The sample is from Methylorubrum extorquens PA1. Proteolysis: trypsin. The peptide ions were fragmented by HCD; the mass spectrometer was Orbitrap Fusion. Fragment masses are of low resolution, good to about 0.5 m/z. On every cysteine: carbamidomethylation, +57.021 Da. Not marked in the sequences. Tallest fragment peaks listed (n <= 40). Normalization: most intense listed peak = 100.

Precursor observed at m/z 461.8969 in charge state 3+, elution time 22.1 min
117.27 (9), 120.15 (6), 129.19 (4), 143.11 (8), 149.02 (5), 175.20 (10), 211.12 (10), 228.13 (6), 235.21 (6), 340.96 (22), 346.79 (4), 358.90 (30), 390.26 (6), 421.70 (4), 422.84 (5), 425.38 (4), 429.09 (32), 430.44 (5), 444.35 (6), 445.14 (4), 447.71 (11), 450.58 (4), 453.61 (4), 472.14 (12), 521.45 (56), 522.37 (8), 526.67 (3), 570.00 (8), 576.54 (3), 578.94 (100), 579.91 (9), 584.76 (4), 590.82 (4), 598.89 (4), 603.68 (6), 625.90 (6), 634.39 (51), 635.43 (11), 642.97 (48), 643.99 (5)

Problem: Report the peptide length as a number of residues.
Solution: 11 residues.

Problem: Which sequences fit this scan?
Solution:
1. VQDFNQYGTRR, probability 0.99

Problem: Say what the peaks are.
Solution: y9^2+ = 578.94, y8^2+ = 521.45, y10^2+ = 642.97, y10^3+ = 429.09, b4-H2O or y4-NH3 = 472.14, y7^2+ = 447.71, b2-NH3 = 211.12, y1 = 175.20, F immonium = 120.15, b2 = 228.13

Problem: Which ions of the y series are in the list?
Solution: y1, y7, y8, y9 and y10.

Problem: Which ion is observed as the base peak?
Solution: m/z 578.94 is y9^2+: the last 9 residues (DFNQYGTRR), charge 2+.

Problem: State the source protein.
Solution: Aconitate hydratase (acnA, A0A2N9AR27), residues 702 to 712 (shared; other genes: 1).

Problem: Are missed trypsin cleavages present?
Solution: 1 left uncut: after R10.